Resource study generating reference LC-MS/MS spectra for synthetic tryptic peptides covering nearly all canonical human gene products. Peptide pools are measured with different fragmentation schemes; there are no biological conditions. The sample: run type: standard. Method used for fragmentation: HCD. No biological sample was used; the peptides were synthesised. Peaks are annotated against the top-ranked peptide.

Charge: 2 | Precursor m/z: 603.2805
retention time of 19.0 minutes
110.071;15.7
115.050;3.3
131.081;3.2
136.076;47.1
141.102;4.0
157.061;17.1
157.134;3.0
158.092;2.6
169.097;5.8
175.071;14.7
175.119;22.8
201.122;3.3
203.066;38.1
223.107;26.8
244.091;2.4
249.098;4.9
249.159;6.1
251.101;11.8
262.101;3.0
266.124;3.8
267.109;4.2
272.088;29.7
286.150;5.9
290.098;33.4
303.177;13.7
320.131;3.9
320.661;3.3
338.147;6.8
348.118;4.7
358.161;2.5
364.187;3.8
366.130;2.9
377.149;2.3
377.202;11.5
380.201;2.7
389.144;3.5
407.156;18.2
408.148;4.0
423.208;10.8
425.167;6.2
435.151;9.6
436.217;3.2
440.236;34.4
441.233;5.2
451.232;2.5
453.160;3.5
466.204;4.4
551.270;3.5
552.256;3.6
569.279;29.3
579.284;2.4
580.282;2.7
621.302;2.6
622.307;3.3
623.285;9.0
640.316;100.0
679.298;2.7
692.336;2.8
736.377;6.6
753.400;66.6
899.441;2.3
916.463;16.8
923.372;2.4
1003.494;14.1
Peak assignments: y1 = 175.119, y2 = 303.177, y3 = 440.236, y4 = 569.279, y5 = 640.316, y5 2+ = 320.661, y6 = 753.400, y6 2+ = 377.202, y7 = 916.463, y8 = 1003.494, b2 = 203.066, b3 = 290.098, b4 = 453.160, y1-NH3 = 158.092, y2-NH3 = 286.150, y3-NH3 = 423.208, y4-H2O = 551.270, y4-NH3 = 552.256, y5-H2O = 622.307, y5-NH3 = 623.285, y6-NH3 = 736.377, y7-NH3 = 899.441, b3-H2O = 272.088, b4-H2O = 435.151, a2 = 175.071, a3 = 262.101, a4 = 425.167, int. SY-CO = 223.107, int. EH-H2O = 249.098, int. SY = 251.101, int. HQ = 266.124, int. EH = 267.109, int. AEH = 338.147, int. DSY-H2O = 348.118, int. SYL = 364.187, int. DSY = 366.130, int. LAEH = 451.232, int. AEHQ = 466.204, Imm-H = 110.071, Imm-Y = 136.076
Candidate peptides:
- SDSYLAEHQR - 0.99
PTMs: none; Elemental formula: C50H76N16O19; Theoretical neutral mass: 1204.5473 Da; Share of listed intensity explained: 85%; Cleavages seen: 8 of 9; Observed mass: 1204.546 Da